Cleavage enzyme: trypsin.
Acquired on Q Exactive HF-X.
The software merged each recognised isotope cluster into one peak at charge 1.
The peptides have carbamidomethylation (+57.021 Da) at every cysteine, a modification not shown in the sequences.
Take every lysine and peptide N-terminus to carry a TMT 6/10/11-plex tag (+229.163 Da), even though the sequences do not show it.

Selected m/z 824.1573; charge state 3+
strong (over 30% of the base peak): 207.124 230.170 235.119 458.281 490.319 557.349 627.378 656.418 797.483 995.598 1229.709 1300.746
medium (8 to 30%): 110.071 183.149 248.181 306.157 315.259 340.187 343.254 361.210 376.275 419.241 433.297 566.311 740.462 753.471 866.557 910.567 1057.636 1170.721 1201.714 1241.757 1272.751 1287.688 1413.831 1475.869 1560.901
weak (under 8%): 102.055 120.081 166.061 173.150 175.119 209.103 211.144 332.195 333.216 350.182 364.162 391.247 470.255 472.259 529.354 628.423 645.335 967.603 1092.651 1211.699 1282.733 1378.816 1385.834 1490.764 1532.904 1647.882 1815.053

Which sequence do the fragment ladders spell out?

The precursor appears at m/z 824.1573 with charge 3+; its neutral mass is 2469.450 Da.

We read the y series from the C-terminus, starting from water plus a proton (19.018):
y1 376.275: +357.257 = K(+229.16)
y2 433.297: +57.022 = G
y3 490.319: +57.022 = G
y4 627.378: +137.059 = H
y5 740.462: +113.084 = L/I
y6 797.483: +57.021 = G
y7 910.567: +113.084 = L/I
y8 1057.636: +147.069 = F
y9 1170.721: +113.085 = L/I
y10 1241.757: +71.036 = A
y11 1378.816: +137.059 = H
y12 1475.869: +97.053 = P
y? 1815.053: +339.184 = a gap (residues unknown)
From the last y ion up to MH+: 655.40 = a gap (residues unknown)

b ladder, starting at 1.007 for a proton, read from the N-terminus:
b1 343.254: +342.247 = L/I with the terminal +229.16
b2 458.281: +115.027 = D
b3 557.349: +99.068 = V
b4 656.418: +99.069 = V
b5 753.471: +97.053 = P
b6 866.557: +113.086 = L/I
b7 995.598: +129.041 = E
b8 1092.651: +97.053 = P
b9 1229.709: +137.058 = H
b10 1300.746: +71.037 = A
b11 1413.831: +113.085 = L/I
b12 1560.901: +147.070 = F

The peptide assignment is IDVVPIEPHALFLGIHGGK, for which the calculated mass is 2469.451 Da. The mass differences alone cannot distinguish L from I.

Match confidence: 0.99
Assigned peaks:
imm(E): 102.06
imm(H): 110.07
imm(F): 120.08
internal-PI-CO: 183.15
internal-PH-CO: 207.12
internal-HA: 209.10
internal-PI: 211.14
whole tag: 230.17
internal-PH: 235.12
internal-PHA: 306.16
a1: 315.26
internal-ALF: 332.20
internal-PIE: 340.19
b1: 343.25
internal-EPH: 364.16
y1: 376.28
internal-PHAL: 419.24
y2: 433.30
b2: 458.28
y3: 490.32
a3: 529.35
b3: 557.35
internal-PHALF: 566.31
y4: 627.38
a4: 628.42
internal-PIEPHA: 645.34
b4: 656.42
y5: 740.46
b5: 753.47
y6: 797.48
b6: 866.56
y7: 910.57
a7: 967.60
b7: 995.60
y8: 1057.64
b8: 1092.65
y9: 1170.72
a9: 1201.71
b9-H2O: 1211.70
b9: 1229.71
y10: 1241.76
a10: 1272.75
b10-H2O: 1282.73
b10: 1300.75
y11: 1378.82
a11: 1385.83
b11: 1413.83
y12: 1475.87
a12: 1532.90
b12: 1560.90
y15: 1815.05